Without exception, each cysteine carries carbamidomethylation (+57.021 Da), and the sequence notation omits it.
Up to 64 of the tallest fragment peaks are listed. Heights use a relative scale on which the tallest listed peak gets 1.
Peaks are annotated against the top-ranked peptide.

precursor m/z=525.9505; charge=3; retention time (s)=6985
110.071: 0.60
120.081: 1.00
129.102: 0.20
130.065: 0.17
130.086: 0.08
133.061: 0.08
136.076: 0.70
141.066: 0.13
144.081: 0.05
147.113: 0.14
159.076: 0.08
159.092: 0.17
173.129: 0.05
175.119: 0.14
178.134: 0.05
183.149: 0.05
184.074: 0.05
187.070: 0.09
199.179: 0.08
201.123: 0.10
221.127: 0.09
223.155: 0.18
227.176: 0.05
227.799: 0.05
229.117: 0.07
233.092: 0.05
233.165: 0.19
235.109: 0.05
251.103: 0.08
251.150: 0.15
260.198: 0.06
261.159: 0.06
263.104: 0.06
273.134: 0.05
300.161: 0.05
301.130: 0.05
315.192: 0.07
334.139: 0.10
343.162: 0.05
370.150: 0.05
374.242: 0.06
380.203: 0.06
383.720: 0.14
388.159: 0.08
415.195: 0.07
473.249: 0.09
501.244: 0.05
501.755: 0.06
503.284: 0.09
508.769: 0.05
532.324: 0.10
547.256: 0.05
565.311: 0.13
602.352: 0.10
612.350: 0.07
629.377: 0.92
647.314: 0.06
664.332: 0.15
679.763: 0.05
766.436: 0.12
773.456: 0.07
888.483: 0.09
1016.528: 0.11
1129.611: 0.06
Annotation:
* 175.119 = y1 +R
* 532.324 = y4 +PIF
* 629.377 = y5 +P
* 315.192 = y5++
* 766.436 = y6 +H
* 383.720 = y6++
* 1016.528 = y8 +SY
* 508.769 = y8++
* 1129.611 = y9 +L
* 565.311 = y9++
* 187.070 = b2 +AD
* 334.139 = b3 +F
* 612.350 = y5-NH3
* 159.076 = a2
* 173.129 = int(LS-CO)
* 199.179 = int(IL-CO)
* 201.123 = int(LS)
* 227.176 = int(IL)
* 233.092 = int(SY-H2O)
* 233.165 = int(FI-CO)
* 235.109 = int(DF-CO)
* 251.103 = int(SY)
* 261.159 = int(FI)
* 263.104 = int(DF)
* 273.134 = int(YH-CO)
* 301.130 = int(YH)
* 370.150 = int(SYH-H2O)
* 374.242 = int(FIL)
* 388.159 = int(SYH)
* 501.244 = int(LSYH)
* 110.071 = imm. H
* 120.081 = imm. F
* 136.076 = imm. Y
ID: ADFILSYHPPIFR (confidence 0.99)
Mods: none
Calculated monoisotopic mass: 1574.8245 Da
Precursor error: +3.2 ppm
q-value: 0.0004
Neutral mass: 1574.830 Da

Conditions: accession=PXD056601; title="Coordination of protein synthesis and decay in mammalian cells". The sample comes from Mus musculus. Enzyme used for proteolysis: trypsin. MS2 spectra: HCD, acquired on Orbitrap Exploris 480.